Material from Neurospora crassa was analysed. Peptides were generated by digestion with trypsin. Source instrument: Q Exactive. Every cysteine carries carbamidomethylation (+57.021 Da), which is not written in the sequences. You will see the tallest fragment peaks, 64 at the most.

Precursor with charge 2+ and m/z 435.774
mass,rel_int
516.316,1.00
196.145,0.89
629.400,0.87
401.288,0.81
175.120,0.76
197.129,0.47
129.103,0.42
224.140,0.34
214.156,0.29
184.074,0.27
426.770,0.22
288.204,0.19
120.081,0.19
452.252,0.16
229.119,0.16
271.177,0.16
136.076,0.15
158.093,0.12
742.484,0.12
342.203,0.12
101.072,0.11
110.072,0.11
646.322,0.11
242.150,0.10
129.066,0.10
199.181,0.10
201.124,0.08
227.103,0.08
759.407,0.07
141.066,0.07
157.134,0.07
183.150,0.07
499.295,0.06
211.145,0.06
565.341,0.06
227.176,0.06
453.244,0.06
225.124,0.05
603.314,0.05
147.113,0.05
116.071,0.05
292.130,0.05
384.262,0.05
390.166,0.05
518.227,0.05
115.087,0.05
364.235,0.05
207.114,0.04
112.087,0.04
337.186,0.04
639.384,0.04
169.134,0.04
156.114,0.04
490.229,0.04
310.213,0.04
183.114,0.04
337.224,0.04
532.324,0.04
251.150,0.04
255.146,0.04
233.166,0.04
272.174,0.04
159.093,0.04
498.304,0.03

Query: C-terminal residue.
Residue: arginine (R).

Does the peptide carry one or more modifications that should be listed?
None to report.

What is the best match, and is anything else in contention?
1. QLIDLLR (confidence 99%)

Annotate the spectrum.
101.072  a1
112.087  imm(R-NH3)
158.093  y1-NH3
175.120  y1
199.181  internal LI-CO
201.124  internal ID-CO
214.156  a2
224.140  b2-H2O
225.124  b2-NH3
227.176  internal LI
229.119  internal ID
242.150  b2
271.177  y2-NH3
288.204  y2
337.224  b3-H2O
342.203  internal LID
384.262  y3-NH3
401.288  y3
426.770  p-H2O 2+
452.252  b4-H2O
498.304  y4-H2O
516.316  y4
565.341  b5-H2O
629.400  y5
742.484  y6